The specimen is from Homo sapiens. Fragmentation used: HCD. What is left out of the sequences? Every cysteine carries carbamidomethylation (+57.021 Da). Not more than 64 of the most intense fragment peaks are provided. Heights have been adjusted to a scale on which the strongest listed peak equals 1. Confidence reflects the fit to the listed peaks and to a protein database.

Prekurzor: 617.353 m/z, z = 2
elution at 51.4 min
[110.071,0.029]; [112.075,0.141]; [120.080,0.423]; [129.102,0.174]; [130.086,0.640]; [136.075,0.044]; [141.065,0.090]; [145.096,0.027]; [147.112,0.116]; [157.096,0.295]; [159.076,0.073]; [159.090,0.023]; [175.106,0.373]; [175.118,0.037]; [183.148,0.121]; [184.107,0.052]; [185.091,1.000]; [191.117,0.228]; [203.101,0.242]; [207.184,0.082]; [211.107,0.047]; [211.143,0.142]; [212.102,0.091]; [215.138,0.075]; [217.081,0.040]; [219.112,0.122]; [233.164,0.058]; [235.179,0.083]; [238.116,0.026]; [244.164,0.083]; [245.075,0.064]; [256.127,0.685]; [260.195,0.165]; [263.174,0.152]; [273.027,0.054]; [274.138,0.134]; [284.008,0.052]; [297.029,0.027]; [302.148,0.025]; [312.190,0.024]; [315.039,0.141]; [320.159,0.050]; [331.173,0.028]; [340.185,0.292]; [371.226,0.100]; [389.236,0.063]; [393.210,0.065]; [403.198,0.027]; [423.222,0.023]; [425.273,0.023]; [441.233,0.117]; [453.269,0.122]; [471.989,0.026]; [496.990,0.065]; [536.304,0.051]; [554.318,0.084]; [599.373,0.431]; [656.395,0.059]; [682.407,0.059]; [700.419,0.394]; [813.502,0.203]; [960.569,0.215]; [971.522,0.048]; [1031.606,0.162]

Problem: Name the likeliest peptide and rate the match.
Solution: TTAFLTPLEIK (very strong, 99%)

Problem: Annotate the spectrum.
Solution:
imm(F): 120.080
y1-H2O+: 129.102
y1-NH3+: 130.086
y1+: 147.112
a2+: 175.106
PL-CO internal: 183.148
b2-H2O+: 185.091
AF-CO internal: 191.117
b2+: 203.101
PL internal: 211.143
LT internal: 215.138
AF internal: 219.112
b3-H2O+: 256.127
y2+: 260.195
b3+: 274.138
TAF-H2O internal: 302.148
LTP internal: 312.190
TAF internal: 320.159
PLE internal: 340.185
y3-H2O+: 371.226
y3+: 389.236
b4-H2O+: 403.198
LTPL internal: 425.273
TPLE internal: 441.233
PLEI internal: 453.269
y5+: 599.373
y6-H2O+: 682.407
y6+: 700.419
y7+: 813.502
y8+: 960.569
y9+: 1031.606